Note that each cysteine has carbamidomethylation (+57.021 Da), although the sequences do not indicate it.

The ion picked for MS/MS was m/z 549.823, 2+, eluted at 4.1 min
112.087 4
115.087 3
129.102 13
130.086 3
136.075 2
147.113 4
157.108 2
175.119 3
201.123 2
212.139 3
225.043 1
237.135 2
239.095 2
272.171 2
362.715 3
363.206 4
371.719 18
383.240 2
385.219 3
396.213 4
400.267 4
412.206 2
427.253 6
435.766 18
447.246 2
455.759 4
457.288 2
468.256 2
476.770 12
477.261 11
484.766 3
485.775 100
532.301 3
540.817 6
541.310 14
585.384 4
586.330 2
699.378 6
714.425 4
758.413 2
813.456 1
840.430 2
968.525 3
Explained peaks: 147.113 -> y1 +K, 400.267 -> y3 +PR, 585.384 -> y5 +GK, 714.425 -> y6 +E, 435.766 -> y7^2+ +R, 385.219 -> b3 +IDR, 699.378 -> b6 +EGK, 476.770 -> b8^2+ +PR, 129.102 -> y1-H2O, 130.086 -> y1-NH3, 383.240 -> y3-NH3, 427.253 -> y7-NH3^2+, 968.525 -> y8-NH3, 484.766 -> y8-NH3^2+, 468.256 -> b8-NH3^2+, 201.123 -> a2, 540.817 -> precursor-H2O^2+, 541.310 -> precursor-NH3^2+, 112.087 -> imm. R-NH3
Putative IDs:
  IDREGKPRK: secure, 99%
Intensity explained: 39% | Backbone bonds with an ion: 5 of 8 | Source protein: Small ribosomal subunit protein eS12 (Rps12, P63323) | Location: 94-102 | Taxon: Mus musculus | Measured neutral mass: 1097.631 Da | Order not fixed by the main ion series: I1-D2, G5-K6, P7-R8

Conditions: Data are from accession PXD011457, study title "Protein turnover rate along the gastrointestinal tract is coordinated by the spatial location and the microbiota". Origin (species): Mus musculus. Sample conditions: fraction: SAX fraction pH 11. The sample was digested using trypsin. Fragmentation mode: HCD.